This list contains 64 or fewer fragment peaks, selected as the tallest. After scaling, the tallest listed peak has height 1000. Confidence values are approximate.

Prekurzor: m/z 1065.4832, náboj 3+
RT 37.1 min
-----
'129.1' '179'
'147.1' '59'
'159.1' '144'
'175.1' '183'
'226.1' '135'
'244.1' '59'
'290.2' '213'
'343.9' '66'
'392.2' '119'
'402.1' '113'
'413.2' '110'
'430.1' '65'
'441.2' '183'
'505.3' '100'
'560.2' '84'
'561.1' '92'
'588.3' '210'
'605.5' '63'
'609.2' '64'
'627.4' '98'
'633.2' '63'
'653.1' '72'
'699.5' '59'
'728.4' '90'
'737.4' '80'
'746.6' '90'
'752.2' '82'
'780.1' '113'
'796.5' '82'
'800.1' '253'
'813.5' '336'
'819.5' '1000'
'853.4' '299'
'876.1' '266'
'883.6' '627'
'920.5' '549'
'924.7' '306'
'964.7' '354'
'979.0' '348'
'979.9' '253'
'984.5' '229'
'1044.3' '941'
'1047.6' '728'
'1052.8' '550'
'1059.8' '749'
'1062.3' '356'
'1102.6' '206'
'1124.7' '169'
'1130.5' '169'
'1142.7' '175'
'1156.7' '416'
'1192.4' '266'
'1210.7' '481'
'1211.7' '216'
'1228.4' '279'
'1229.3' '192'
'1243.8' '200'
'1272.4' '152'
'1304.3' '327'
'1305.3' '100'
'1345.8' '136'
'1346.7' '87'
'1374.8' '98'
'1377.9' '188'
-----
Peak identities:
147.1,y1 +K
392.2,y4 +SSA
505.3,y5 +L
699.5,y7 +GH
883.6,y9 +PS
1374.8,y13
800.1,y15++ +HS
1304.3,y25++
1377.9,y26++ +F
964.7,y27+++ +H
441.2,b4
588.3,b5 +F
1156.7,b21++
1345.8,b25++
129.1,y1-H2O
413.2,a4
560.2,a5
1059.8,precursor-H2O+++
Sequence: TSDHFSSM[Oxidation]GSIDSLDHSSQLYPSGHLSSAK
Probability correct: 90%
Other candidates: n/a
Elemental formula: C134H204N38O51S
Theoretical neutral mass: 3193.4258 Da
Precursor error: +0.6 ppm
Intensity explained: 28%
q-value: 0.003
Protein match: Protein Shroom2 (Shroom2, A2ALU4)
Taxon: Mus musculus
Measured neutral mass: 3193.428 Da

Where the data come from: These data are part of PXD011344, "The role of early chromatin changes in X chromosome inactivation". Sample source (organism): Mus musculus. Conditions of this sample: strain: TX1072 female embryonic stem cell line or derived clone; material: embryonic stem cell nuclear extract; extract: anti-FLAG immunoprecipitation, on-bead digest. The proteins had been digested by trypsin. Fragment spectra were generated by HCD and measured on Orbitrap Fusion. Expect fragment mass errors of up to 0.5 m/z.